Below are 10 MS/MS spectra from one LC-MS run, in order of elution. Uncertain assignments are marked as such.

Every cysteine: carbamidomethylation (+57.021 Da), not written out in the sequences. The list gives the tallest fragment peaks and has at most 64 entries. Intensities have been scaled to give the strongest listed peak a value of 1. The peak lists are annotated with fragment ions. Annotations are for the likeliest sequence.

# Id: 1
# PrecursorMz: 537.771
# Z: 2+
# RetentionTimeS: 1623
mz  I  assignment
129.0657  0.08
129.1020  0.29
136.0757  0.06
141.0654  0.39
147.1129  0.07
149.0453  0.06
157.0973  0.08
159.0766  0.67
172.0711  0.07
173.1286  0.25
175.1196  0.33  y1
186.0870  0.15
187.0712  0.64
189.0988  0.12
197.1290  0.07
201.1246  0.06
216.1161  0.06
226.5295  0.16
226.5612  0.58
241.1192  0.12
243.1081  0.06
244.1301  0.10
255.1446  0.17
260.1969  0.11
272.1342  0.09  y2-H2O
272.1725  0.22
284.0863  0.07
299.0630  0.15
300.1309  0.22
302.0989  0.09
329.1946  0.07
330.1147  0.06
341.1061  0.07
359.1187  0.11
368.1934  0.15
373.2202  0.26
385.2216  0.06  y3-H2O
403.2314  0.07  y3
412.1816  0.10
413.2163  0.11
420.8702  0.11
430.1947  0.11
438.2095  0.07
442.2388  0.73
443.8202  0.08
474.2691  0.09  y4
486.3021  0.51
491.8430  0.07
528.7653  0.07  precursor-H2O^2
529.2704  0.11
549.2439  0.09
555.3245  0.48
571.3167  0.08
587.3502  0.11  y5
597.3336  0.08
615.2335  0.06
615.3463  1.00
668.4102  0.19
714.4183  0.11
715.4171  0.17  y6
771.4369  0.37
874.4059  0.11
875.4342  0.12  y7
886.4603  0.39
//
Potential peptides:
* QACQLALDR: 90%
Likely interfering peptide: GEDGVEITPR (2+), giving b2 187.0712, y2 272.1725, b3 302.0989, b4 359.1187, y3 373.2202, y4 486.3021, y5 615.3463, y6 714.4183, y7 771.4369, y8 886.4603

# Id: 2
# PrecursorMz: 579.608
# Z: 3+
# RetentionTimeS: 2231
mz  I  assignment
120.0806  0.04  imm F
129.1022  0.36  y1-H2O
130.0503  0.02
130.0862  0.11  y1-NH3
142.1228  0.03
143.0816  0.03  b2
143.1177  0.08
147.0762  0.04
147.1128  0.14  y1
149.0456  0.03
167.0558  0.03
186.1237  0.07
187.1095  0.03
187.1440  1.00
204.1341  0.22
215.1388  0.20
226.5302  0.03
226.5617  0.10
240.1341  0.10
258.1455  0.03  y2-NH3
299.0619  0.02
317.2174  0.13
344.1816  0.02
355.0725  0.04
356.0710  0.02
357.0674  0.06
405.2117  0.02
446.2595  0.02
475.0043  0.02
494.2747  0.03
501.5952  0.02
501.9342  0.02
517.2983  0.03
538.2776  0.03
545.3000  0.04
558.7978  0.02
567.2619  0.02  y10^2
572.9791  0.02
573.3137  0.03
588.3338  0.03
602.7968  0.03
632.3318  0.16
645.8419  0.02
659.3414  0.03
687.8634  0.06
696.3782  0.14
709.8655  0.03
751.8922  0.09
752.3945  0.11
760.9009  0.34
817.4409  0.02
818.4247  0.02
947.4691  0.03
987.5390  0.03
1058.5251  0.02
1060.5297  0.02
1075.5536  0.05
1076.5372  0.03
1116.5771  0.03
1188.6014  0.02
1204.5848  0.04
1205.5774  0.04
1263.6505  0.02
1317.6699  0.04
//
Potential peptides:
* AANFTVSSMHGEMVQK: 60%
* something unlisted: 40%

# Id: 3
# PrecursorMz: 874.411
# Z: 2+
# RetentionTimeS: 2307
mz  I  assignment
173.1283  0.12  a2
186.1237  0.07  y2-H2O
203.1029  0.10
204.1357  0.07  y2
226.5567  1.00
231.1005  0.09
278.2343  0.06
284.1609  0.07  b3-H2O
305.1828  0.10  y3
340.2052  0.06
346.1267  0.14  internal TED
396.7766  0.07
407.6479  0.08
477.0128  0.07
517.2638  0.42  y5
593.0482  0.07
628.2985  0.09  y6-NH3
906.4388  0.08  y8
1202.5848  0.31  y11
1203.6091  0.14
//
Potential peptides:
* VTTEDPAQNFQPDTGK: 90%

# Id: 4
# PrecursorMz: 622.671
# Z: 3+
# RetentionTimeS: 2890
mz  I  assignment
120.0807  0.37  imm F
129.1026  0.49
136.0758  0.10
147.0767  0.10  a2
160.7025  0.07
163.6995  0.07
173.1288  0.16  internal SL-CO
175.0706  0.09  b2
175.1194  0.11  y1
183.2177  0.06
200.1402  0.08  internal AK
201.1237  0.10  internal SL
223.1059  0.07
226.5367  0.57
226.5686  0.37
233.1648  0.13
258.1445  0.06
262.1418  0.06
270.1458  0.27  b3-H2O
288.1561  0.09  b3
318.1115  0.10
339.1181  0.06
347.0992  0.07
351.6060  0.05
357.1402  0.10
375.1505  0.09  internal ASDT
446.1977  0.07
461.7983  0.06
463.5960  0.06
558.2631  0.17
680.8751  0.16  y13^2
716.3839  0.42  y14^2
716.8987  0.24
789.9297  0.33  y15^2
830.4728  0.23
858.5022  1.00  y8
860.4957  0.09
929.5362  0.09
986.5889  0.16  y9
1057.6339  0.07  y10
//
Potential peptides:
* SSLFASDTAKPTVIATTR: 90%

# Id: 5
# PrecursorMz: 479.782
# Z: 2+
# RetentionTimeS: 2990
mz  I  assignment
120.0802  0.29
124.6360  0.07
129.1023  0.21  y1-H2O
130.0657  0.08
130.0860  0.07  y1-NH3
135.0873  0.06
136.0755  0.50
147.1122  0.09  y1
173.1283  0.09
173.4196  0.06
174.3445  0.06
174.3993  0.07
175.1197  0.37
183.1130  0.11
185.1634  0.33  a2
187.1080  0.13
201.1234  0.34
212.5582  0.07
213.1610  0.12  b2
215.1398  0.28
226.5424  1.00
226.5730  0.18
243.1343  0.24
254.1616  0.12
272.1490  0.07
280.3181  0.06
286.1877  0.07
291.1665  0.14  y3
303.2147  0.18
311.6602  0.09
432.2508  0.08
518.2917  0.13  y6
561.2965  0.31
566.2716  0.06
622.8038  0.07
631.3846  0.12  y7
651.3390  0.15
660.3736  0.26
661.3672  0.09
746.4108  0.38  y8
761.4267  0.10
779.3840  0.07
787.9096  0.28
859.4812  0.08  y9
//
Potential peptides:
* VLDLGGIGSK: 99%

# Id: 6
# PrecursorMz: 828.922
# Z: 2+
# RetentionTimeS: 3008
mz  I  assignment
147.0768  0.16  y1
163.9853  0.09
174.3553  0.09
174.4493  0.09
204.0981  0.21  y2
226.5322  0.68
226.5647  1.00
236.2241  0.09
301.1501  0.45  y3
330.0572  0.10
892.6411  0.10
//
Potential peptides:
* LAATAAGQAAM[+15.9949]LQAAPGQ: 60%
* something unlisted: 40%

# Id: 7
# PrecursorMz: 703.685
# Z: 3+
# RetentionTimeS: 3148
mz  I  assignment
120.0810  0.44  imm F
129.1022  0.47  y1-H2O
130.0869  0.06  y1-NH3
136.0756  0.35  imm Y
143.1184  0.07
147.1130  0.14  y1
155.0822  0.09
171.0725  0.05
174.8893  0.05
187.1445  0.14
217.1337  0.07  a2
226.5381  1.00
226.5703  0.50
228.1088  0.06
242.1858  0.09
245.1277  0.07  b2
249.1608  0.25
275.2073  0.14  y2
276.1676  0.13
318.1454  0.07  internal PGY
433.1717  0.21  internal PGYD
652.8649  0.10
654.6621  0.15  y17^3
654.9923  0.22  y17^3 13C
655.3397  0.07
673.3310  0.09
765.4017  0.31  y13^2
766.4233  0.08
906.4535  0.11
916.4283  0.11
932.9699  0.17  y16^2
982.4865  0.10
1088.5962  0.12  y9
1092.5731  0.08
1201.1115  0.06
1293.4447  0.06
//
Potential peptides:
* FPGYDPESKELDDEVLKK: 90%

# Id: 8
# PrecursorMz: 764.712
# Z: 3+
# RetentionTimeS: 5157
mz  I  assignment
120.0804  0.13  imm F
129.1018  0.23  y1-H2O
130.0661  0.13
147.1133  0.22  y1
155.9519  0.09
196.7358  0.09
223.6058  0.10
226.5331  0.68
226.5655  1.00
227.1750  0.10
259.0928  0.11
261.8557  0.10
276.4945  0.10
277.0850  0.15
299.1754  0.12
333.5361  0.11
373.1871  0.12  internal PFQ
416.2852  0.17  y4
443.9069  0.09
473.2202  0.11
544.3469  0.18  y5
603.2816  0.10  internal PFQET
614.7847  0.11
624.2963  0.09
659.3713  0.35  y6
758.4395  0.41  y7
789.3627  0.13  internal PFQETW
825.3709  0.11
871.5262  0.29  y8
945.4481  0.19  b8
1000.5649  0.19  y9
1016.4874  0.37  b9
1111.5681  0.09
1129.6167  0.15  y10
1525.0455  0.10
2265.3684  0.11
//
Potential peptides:
* VPFQETWGAM[+15.9949]EELVDQGLVK: 99%

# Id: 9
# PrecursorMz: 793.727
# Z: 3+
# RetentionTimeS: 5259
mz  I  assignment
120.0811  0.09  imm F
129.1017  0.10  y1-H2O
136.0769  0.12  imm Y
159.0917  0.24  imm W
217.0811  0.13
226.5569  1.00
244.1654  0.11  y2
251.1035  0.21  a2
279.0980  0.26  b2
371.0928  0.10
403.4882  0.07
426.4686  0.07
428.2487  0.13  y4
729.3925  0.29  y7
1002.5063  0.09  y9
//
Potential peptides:
* DYVPTSKEWLSASWPGFPSPK: 90%

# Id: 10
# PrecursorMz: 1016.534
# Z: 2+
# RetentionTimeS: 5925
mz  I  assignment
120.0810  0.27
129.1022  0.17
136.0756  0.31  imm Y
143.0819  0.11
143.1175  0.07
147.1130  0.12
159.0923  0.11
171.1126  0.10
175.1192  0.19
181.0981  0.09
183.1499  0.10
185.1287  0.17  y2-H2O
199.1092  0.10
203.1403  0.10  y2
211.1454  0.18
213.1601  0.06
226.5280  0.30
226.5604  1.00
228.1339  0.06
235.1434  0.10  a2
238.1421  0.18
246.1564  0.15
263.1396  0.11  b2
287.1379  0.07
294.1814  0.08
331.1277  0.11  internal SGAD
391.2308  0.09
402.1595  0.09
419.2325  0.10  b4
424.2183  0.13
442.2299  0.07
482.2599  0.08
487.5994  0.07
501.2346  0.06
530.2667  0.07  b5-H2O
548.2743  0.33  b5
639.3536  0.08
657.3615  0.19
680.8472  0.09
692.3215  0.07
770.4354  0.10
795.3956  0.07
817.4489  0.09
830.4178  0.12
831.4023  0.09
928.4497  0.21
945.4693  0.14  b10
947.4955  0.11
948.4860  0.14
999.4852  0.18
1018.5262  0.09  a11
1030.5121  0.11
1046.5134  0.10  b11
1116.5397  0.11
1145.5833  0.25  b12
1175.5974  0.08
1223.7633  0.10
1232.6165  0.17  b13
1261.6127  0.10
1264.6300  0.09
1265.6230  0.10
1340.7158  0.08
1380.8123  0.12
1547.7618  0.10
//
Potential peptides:
* YVGVEPGSGVTVSGADAVLAAL: 90%

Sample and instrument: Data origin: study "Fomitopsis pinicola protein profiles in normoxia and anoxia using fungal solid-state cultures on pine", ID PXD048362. Species of origin: Fomitopsis pinicola. Proteins run briefly into SDS-PAGE, excised as a single band, trypsin digested; peptides analysed by LC-MS/MS on an Orbitrap (Q-Exactive HF / Exploris 480). Cleavage enzyme: trypsin. Tandem mass spectra were obtained on Orbitrap Exploris 480.